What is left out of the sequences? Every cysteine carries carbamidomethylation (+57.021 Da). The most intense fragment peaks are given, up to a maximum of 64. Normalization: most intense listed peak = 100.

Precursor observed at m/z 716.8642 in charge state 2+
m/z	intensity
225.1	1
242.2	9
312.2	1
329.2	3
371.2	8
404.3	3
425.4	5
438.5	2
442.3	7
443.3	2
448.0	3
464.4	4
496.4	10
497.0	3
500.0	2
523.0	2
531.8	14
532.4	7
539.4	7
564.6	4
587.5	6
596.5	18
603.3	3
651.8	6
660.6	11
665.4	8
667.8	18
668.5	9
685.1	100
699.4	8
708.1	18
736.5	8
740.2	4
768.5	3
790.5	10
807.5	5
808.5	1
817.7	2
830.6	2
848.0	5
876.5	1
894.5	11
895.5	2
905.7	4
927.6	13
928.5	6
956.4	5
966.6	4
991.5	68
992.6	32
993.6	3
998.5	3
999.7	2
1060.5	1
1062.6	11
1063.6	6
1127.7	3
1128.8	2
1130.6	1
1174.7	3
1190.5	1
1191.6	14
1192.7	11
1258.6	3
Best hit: LQEAPSAASQM(+15.99)KR (very high)
Modifications: oxidation on M11; Monoisotopic mass: 1431.7140 Da; Precursor mass error: -0.1 ppm; Intensity explained: 57%; Cleavages seen: 10 of 12; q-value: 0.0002; Protein's organism: Homo sapiens; Measured neutral mass: 1431.714 Da; Residues whose order the peaks leave open: S9-M11
Labelled peaks:
| m/z | ion |
|---|---|
| 665.4 | y5 |
| 736.5 | y6 |
| 807.5 | y7 |
| 404.3 | y7^2 |
| 894.5 | y8 |
| 448.0 | y8^2 |
| 991.5 | y9 |
| 496.4 | y9^2 |
| 1062.6 | y10 |
| 531.8 | y10^2 |
| 1191.6 | y11 |
| 596.5 | y11^2 |
| 660.6 | y12^2 |
| 242.2 | b2 |
| 371.2 | b3 |
| 442.3 | b4 |
| 539.4 | b5 |
| 768.5 | b8 |
| 1130.6 | b11 |
| 1258.6 | b12 |
| 790.5 | y7-NH3 |
| 876.5 | y8-H2O |
| 425.4 | b4-NH3 |
| 966.6 | b10-NH3 |
| 708.1 | prec-H2O^2 |
| 443.3 | b4+i |
| 808.5 | y7+i |
| 895.5 | y8+i |
| 992.6 | y9+i |
| 1063.6 | y10+i |
| 1192.7 | y11+i |

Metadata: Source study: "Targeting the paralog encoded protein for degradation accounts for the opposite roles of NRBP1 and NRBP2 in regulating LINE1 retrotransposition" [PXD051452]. Organism(s): Homo sapiens. Experimental condition: strain: MCF-7; material: cells; extract: immunoprecipitate, in-gel trypsin digest. Digestion: trypsin. Fragment tolerance: 0.5 m/z.